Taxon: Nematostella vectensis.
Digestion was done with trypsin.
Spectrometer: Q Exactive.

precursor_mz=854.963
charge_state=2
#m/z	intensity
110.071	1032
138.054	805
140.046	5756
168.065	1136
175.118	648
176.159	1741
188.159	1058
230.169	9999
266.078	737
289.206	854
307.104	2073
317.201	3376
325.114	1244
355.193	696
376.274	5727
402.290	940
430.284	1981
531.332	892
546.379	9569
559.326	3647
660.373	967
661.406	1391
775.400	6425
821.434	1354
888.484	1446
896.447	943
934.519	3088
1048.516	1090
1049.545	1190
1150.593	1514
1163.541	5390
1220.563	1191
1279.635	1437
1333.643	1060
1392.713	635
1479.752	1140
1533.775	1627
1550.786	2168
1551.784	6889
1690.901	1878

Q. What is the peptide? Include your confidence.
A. (tmt)-SLETDLC(cam)DGLK(tmt)
Estimated probability: 0.99

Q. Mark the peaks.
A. 230.17 whole tag; 289.21 a1; 317.20 b1; 376.27 y1; 402.29 a2; 430.28 b2; 531.33 a3; 546.38 y3; 559.33 b3; 660.37 b4; 661.41 y4; 775.40 b5; 821.43 y5; 888.48 b6; 934.52 y6; 1048.52 b7; 1049.55 y7; 1150.59 y8; 1163.54 b8; 1220.56 b9; 1279.64 y9; 1333.64 b10; 1392.71 y10

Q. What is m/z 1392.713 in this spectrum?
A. Peak m/z 1392.713 -> y10: the last 10 residues (LETDLCDGLK), charge 1+.

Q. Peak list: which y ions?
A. y1, y3, y4, y5, y6, y7, y8, y9 and y10.

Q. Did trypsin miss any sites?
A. No missed cleavages.

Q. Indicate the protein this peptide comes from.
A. Calponin-homology (CH) domain-containing protein (NEMVEDRAFT_v1g239614, A7RNL3), residues 388 to 398.